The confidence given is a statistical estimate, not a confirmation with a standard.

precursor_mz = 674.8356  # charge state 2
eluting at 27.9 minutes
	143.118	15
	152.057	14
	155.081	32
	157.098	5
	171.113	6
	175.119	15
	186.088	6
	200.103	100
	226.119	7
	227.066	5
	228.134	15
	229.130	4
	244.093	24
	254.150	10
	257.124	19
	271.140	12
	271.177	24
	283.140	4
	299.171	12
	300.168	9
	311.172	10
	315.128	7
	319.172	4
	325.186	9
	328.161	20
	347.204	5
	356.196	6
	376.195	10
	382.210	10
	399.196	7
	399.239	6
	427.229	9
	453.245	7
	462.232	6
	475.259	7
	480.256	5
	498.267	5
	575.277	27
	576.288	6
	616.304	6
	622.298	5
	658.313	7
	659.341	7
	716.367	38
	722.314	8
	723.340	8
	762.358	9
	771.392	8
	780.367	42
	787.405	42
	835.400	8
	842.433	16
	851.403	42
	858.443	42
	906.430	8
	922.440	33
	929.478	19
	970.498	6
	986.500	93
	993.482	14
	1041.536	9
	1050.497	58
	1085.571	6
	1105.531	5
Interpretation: GAAVGAAAGTM(+15.99)VGGSR
Estimated confidence: very strong, 99%
Competing matches: none in contention
PTMs: oxidation on M11; Chemical formula: C53H93N19O20S; Theoretical neutral mass: 1347.6565 Da; Intensity explained: 65%; Cleavages seen: 12 of 15; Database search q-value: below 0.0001; Protein match: Glycine-zipper-containing OmpA-like membrane domain-containing protein (Rmet_1704, Q1LMP1); Location: 103-118; Order not fixed by the main ion series: G1-A3, G14-S15
Peak identities:
mz,ion
200.103,b3
986.500,y12-64
1050.497,y12
858.443,y10-64
851.403,y9
787.405,y9-64
780.367,y8
716.367,y8-64
922.440,y10
271.177,a4
929.478,y11-64
175.119,y1
228.134,internal AVG
993.482,y11
271.140,internal GAAA
299.171,b4
376.195,y4
762.358,y8-18
427.229,b6
723.340,y7
475.259,y5
1085.571,y13-64
356.196,b5
622.298,y6
498.267,b7
480.256,b7-18
319.172,y3
Probably co-isolated: DQAQALM(+15.99)PSSER/2 at m/z 674.81, with b2 244.093, b3 315.128, y5 575.277, y6 722.314, y7 835.400, y8 906.430, y10 1105.531

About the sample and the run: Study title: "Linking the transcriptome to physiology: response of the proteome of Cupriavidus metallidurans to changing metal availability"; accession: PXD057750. Species: Cupriavidus metallidurans CH34. The sample: medium: Tris-buffered mineral salt medium with sodium gluconate. Enzymatic digestion was performed using trypsin. How were the spectra acquired? On Orbitrap Exploris 480, using HCD.